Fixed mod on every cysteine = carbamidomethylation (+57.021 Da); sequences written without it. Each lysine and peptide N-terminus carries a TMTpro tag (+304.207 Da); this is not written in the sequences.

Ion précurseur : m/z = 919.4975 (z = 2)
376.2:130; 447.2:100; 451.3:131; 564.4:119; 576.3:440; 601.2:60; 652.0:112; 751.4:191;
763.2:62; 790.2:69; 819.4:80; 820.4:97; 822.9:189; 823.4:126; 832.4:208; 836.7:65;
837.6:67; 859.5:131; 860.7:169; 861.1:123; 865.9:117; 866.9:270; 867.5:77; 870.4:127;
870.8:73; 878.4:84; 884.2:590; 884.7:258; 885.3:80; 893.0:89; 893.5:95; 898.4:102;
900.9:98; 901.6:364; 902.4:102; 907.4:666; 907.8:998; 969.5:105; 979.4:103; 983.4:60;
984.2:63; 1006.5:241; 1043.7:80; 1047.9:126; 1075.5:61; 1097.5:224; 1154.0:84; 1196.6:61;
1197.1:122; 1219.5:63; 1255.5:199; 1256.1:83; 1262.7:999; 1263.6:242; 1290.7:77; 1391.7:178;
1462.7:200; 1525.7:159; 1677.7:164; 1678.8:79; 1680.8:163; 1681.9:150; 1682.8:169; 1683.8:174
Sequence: AAEPWFPAAYAALR
Certainty: very likely
Lower-ranked matches: nothing close
Molecular formula: C82[13C]7H129N19[15N]2O21 | Monoisotopic mass: 1836.9847 Da | Precursor mass error: -2.3 ppm | Explained intensity: 27% | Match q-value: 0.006 | Observed mass: 1836.980 Da | Order not fixed by the main ion series: P4-W5, P7-R14
Fragment assignments: 376.2: b1, 447.2: b2, 576.3: b3, 832.4: y8, 859.5: b5, 979.4: y9, 1006.5: b6, 1075.5: a7, 1262.7: y11, 1263.6: y11 isotope, 1391.7: y12, 1462.7: y13

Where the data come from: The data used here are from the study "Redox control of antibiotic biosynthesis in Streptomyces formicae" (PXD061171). Taxonomy: Streptomyces formicae. Experimental condition: material: whole-cell biomass; medium: SFM agar; time: 5 days growth. The proteins were cleaved with trypsin. Recorded with CID fragmentation (instrument: Orbitrap Eclipse). Low-resolution MS/MS; allow 0.5 m/z on fragment masses.